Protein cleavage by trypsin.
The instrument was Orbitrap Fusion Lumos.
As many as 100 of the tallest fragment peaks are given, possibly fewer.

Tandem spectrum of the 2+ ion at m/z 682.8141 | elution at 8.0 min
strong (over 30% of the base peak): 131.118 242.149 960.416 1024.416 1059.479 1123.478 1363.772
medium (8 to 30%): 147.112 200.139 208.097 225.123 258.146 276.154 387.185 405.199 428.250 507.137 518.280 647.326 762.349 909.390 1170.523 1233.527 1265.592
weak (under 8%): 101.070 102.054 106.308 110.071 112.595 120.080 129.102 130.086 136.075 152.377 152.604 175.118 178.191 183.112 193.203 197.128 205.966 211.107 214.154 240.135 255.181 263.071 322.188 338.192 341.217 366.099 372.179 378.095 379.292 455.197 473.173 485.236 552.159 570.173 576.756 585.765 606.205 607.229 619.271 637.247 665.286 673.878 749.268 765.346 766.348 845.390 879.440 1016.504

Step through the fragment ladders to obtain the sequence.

With m/z 682.8141 and charge 2+, the precursor has a neutral mass of 1363.614 Da.

Here is the y series, read from the C-terminus and starting from water plus a proton (19.018):
y1 147.112: +128.094 = K
y2 276.154: +129.042 = E
y3 405.199: +129.045 = E
y4 518.280: +113.081 = L/I
y5 647.326: +129.046 = E
y6 762.349: +115.023 = D
y7 909.390: +147.041 = M(+15.99)
y8 1024.416: +115.026 = D
y9 1123.478: +99.062 = V
What remains between the final y ion and the whole peptide (MH+)? 241.14 = a gap, perhaps L/I + Q

b series | from N-terminus | start H+ (1.007):
b2 242.149: +241.142 = a gap, perhaps L/I + Q
b3 341.217: +99.068 = V

Together the steps give <241.142>VDM[Oxidation]DELEEK, with each open stretch written as its mass. Read L as L or I.

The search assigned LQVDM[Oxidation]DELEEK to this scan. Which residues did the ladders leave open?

- LQ: calculated 241.143, observed 241.142
Total: 1363.618 Da calculated, 1363.614 Da from the precursor.

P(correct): 99%
Peak assignments:
- imm(Q), 101.070
- imm(E), 102.054
- y1-18, 129.102
- y1-17, 130.086
- y1, 147.112
- a2, 214.154
- b2-17, 225.123
- b2, 242.149
- y2-18, 258.146
- internal-DM[Oxidation], 263.071
- y2, 276.154
- b3, 341.217
- internal-DM[Oxidation]D, 378.095
- y3-18, 387.185
- y3, 405.199
- y7(2+), 455.197
- internal-DM[Oxidation]DE, 507.137
- y4, 518.280
- y5, 647.326
- y6, 762.349
- y7-64, 845.390
- y7, 909.390
- y8-64, 960.416
- y8, 1024.416
- y9-64, 1059.479
- y9, 1123.478
- y10-18, 1233.527